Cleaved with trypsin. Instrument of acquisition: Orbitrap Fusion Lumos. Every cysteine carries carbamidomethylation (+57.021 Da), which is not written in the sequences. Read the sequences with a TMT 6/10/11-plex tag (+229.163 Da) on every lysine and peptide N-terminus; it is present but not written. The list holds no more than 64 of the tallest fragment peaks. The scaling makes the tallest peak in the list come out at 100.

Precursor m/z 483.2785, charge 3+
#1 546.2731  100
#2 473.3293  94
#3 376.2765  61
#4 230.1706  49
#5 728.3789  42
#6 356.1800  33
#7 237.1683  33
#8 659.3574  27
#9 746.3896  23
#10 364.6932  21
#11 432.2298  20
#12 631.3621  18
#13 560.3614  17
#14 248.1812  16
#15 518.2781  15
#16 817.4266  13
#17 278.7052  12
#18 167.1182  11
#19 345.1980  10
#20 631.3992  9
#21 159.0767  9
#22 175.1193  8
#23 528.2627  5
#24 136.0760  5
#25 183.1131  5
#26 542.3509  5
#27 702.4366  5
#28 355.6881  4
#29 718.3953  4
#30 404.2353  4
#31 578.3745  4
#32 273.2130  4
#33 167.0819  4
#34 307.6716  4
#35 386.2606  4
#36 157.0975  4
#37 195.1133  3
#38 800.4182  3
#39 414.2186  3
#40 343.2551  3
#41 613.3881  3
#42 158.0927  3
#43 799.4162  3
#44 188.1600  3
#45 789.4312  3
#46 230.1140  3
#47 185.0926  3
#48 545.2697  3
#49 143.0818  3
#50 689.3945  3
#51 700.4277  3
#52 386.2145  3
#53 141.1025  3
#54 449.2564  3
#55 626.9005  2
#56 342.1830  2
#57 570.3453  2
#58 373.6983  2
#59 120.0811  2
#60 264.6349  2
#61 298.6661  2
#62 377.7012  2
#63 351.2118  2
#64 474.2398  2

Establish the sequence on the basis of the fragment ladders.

Since the precursor at m/z 483.2785 has charge 3+, its neutral mass is 1446.814 Da.

y ladder, read from the C-terminal end, beginning with water plus a proton (19.018):
y1 376.2765: +357.2587 = K(+229.16)
y2 473.3293: +97.0528 = P
y3 560.3614: +87.0321 = S
y4 631.3992: +71.0378 = A
y5 702.4366: +71.0374 = A
Spacing between the final y ion and MH+: 745.38 = residues left unassigned

Here is the b series, read from the N-terminus and starting from a proton (1.007):
b1 345.1980: +344.1907 = D with the terminal +229.16
b2 432.2298: +87.0318 = S
b3 546.2731: +114.0433 = N
b4 659.3574: +113.0843 = L/I
b5 746.3896: +87.0322 = S
b6 817.4266: +71.0370 = A

The match is DSNLSAASPK (calculated mass 1446.808 Da). These steps cannot tell L from I.

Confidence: 99%
Ions assigned:
m/z 143.0818: internal AA
m/z 157.0975: internal SP-CO
m/z 159.0767: internal SA
m/z 167.0819: internal SP-H2O
m/z 185.0926: internal SP
m/z 230.1140: internal SAA
m/z 230.1706: whole tag
m/z 237.1683: y2²⁺
m/z 345.1980: b1
m/z 376.2765: y1
m/z 404.2353: a2
m/z 414.2186: b2-H2O
m/z 432.2298: b2
m/z 473.3293: y2
m/z 518.2781: a3
m/z 528.2627: b3-H2O
m/z 542.3509: y3-H2O
m/z 546.2731: b3
m/z 560.3614: y3
m/z 613.3881: y4-H2O
m/z 631.3621: a4
m/z 631.3992: y4
m/z 659.3574: b4
m/z 702.4366: y5
m/z 718.3953: a5
m/z 728.3789: b5-H2O
m/z 746.3896: b5
m/z 789.4312: a6
m/z 799.4162: b6-H2O
m/z 817.4266: b6